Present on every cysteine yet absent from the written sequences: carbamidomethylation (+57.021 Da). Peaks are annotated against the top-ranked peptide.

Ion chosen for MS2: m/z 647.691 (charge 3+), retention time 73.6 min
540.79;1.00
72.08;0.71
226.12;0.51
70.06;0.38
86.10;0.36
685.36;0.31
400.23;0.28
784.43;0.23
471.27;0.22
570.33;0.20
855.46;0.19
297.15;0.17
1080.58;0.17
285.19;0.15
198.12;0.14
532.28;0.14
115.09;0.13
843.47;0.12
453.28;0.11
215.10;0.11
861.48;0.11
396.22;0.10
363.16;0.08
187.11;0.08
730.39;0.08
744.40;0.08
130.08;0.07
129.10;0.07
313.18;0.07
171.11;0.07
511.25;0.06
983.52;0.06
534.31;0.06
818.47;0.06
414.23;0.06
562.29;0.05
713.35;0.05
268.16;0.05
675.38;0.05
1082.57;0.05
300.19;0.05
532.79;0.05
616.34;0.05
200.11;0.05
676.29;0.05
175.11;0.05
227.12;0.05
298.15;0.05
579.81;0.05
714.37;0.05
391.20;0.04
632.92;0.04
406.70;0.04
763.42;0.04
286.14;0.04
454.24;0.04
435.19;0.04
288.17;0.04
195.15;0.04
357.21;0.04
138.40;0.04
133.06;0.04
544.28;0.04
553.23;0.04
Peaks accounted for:
| m/z | ion |
|---|---|
| 400.23 | y3 |
| 471.27 | y4 |
| 570.33 | y5 |
| 685.36 | y6 |
| 784.43 | y7 |
| 855.46 | y8 |
| 983.52 | y9 |
| 1080.58 | y10 |
| 540.79 | y10 2+ |
| 285.19 | b2 |
| 562.29 | b5 |
| 675.38 | b6 |
| 861.48 | b8 |
| 454.24 | y4-NH3 |
| 532.28 | y10-NH3 2+ |
| 268.16 | b2-NH3 |
| 544.28 | b5-H2O |
| 744.40 | b7-H2O |
| 843.47 | b8-H2O |
| 171.11 | int. GI |
| 187.11 | int. SV |
| 198.12 | int. PQ-CO |
| 215.10 | int. VD |
| 226.12 | int. PQ |
| 286.14 | int. AVD |
| 297.15 | int. PQA |
| 300.19 | int. ISV |
| 396.22 | int. VPQA |
| 511.25 | int. PQAVD |
| 70.06 | imm P |
| 72.08 | imm V |
| 86.10 | imm L/I |
Best match: LK(+43.01)YGGISVPQAVDVAPQR, probability 75%; alternatively (+43.01)-LKYGGISVPQAVDVAPQR, probability 15%
The fragments leave the site open.
Source protein: Small ribosomal subunit protein uS7 (rps7, I3R1G8); Organism: Haloferax mediterranei; Observed mass: 1940.051 Da

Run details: The sample material stems from Haloferax mediterranei ATCC 33500. Sample conditions: strain: R-4 (ATCC 33500); material: membrane fraction (detergent micelles); genotype: wild type; treatment: anaerobic with 50 mM nitrate (denitrifying); time: 6 days anaerobic incubation; medium: 20% salt water with 0.5% yeast extract; extract: Triton X-100 solubilised membrane proteins; method: reversed-phase peptide LC, positive ESI QTOF, Auto MS/MS. Proteolysis was carried out with trypsin. Precursor fragmentation: CID.